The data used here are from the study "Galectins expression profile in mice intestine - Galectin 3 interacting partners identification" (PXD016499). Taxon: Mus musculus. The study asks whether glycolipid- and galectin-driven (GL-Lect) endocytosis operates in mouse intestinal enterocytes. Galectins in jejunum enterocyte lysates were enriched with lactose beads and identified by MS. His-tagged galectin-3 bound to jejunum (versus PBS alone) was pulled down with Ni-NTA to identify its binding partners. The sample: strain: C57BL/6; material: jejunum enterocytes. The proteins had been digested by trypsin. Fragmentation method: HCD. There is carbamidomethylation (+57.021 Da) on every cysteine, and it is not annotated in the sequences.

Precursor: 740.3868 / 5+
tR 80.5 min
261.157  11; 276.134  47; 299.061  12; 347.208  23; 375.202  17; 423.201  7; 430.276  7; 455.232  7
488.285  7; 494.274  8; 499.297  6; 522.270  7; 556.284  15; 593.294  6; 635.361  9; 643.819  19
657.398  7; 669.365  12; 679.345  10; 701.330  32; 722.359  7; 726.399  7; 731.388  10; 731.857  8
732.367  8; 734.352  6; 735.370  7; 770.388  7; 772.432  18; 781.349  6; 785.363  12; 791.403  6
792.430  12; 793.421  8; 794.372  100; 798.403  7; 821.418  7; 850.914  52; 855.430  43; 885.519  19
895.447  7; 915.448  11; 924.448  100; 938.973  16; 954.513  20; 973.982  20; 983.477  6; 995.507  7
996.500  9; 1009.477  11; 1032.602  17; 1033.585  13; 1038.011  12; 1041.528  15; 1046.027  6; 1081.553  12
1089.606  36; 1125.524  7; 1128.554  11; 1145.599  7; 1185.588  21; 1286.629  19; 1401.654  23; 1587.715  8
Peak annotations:
669.365,b6
679.345,y6
792.430,y7
895.447,y17^2+
938.973,y18^2+
995.507,y19^2+
996.500,b9
1046.027,y20^2+
1081.553,y21^2+
1125.524,b10
Best hit: [+27.9949]-QSKPVTTPEEIAQVATISANGDKDIGNIISDAMKK
Confidence: outside chance
Lower-ranked matches: QS[+27.9949]KPVTTPEEIAQVATISANGDKDIGNIISDAMKK - outside chance
The peaks do not settle the modification site.
Measured neutral mass: 3696.898 Da